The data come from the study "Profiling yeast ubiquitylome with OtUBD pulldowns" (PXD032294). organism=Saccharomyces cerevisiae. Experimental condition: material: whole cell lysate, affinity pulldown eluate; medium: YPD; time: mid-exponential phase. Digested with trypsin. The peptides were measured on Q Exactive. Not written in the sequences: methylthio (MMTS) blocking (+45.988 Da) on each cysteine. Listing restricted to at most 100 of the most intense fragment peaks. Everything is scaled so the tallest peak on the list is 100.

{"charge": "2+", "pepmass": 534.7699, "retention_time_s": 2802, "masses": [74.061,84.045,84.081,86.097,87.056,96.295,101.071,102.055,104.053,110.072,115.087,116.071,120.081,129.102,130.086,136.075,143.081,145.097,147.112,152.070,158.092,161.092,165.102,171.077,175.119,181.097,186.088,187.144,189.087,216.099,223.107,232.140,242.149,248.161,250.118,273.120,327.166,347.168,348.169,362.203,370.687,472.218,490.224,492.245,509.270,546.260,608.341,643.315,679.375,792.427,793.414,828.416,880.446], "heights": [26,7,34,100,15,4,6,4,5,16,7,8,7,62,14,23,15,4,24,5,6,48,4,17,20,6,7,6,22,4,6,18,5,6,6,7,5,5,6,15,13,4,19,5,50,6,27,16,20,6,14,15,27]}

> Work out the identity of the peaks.
74.06: a1; 84.08: immonium K-NH3; 87.06: immonium N; 120.08: immonium F; 129.10: y1-H2O; 130.09: y1-NH3; 147.11: y1; 161.09: a2; 171.08: b2-H2O; 189.09: b2; 248.16: y2; 273.12: int. SNA; 362.20: y3; 492.25: y4-NH3; 509.27: y4; 608.34: y5; 679.38: y6; 793.41: y7; 880.45: y8

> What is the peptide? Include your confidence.
TSSNAVFNTK (99%)